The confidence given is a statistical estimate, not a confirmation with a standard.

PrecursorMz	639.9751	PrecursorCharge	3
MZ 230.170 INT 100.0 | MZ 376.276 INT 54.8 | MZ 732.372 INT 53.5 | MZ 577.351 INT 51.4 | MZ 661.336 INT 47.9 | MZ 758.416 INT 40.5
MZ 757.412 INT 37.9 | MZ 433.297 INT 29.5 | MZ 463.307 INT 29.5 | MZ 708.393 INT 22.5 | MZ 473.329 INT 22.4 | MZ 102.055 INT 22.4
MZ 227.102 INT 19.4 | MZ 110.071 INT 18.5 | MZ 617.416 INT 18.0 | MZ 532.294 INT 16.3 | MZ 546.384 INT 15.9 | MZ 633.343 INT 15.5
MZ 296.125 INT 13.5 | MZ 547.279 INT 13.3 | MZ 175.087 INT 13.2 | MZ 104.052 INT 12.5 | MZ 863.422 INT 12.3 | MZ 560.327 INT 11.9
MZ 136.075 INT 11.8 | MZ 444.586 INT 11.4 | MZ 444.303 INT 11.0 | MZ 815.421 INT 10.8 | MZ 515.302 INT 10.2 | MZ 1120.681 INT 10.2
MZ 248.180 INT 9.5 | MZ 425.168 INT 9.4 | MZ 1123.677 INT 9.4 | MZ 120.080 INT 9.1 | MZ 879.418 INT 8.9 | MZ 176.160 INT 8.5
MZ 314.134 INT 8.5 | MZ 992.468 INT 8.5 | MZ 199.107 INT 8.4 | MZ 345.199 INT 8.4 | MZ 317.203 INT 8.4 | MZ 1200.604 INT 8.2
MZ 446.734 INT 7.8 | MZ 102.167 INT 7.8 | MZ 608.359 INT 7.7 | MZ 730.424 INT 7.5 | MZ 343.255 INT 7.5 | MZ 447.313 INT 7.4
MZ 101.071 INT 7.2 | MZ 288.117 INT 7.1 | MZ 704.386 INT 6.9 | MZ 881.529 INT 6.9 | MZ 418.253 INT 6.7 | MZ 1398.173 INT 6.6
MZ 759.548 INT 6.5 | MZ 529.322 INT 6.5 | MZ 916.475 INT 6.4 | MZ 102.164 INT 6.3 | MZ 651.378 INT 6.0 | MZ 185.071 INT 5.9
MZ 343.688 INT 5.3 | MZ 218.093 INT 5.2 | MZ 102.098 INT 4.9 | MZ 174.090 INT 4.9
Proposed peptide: (tmt)-STNEAM(ox)EWM(ox)NSK(tmt) - 0.50 / (tmt)-STNEAM(ox)EW(ox)MNSK(tmt) - 0.40 / (tmt)-STNEAMEW(ox)M(ox)NSK(tmt) - 0.05
Protein match: Heat shock 70 kDa protein 4 (Hspa4, O88600)
Protein positions: 737-748
Taxon: Rattus norvegicus
Precursor neutral mass: 1916.903 Da
Ions assigned (first sequence):
- 102.055: imm E
- 104.052: imm M
- 230.170: tag ion
- 317.203: b1
- 376.276: y1
- 418.253: b2
- 446.734: y5-H2O^2
- 463.307: y2
- 532.294: b3
- 560.327: y3-NH3
- 577.351: y3
- 633.343: a4
- 661.336: b4
- 732.372: b5
- 879.418: b6

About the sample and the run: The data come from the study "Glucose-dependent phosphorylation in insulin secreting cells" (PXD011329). Biological source: Rattus norvegicus. Conditions of this sample: strain: INS-1E; material: cell lysate; medium: Krebs-Ringer bicarbonate HEPES buffer; multiplexed conditions: high glucose 16.7 mM and low glucose 2.5 mM at 5, 30 and 60 min. Cleaved with trypsin. Instrument: LTQ Orbitrap Elite.